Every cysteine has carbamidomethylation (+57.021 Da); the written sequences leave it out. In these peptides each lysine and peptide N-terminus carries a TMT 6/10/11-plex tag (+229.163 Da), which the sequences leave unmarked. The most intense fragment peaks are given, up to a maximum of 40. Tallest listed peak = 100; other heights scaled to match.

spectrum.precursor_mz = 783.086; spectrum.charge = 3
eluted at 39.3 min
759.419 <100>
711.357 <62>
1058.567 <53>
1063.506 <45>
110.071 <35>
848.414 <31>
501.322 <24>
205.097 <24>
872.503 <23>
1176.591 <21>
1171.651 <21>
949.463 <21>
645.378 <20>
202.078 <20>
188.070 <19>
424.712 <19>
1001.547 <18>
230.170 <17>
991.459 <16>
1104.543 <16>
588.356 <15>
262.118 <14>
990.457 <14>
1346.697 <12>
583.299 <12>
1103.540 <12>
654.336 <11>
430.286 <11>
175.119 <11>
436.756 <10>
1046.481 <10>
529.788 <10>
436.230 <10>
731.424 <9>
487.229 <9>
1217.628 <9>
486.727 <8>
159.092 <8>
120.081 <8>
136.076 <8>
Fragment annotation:
175.12 → y1
436.23 → y4
583.30 → y5
654.34 → y6
711.36 → y7
848.41 → y8
424.71 → y8 2+
949.46 → y9
1063.51 → y10
1176.59 → y11
1346.70 → y13
430.29 → b2
501.32 → b3
588.36 → b4
645.38 → b5
759.42 → b6
872.50 → b7
1001.55 → b8
1058.57 → b9
1171.65 → b10
1046.48 → y10-NH3
731.42 → a6
205.10 → internal FG
262.12 → internal GFG
110.07 → H immonium
120.08 → F immonium
230.17 → tag ion
Best candidate: SLASGNIEGLINTHGAFGFGR [99%]
Modified residues: only the fixed ones; Intensity explained: 81%; Cleavages seen: 17 of 20; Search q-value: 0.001; Protein match: cytochrome-c oxidase (ccoN, A0A411DP13); Stretches of unproven order: S1-L2, G18-G20

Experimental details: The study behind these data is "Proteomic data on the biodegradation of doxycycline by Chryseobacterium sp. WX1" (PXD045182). The biological source of the sample is Chryseobacterium sp. P567. Sample details: strain: WX1; material: cells; time: 24 h; medium: doxycycline degradation medium. Cleaved with trypsin. The measurements used Orbitrap Exploris 480 as the mass spectrometer and HCD for fragmentation.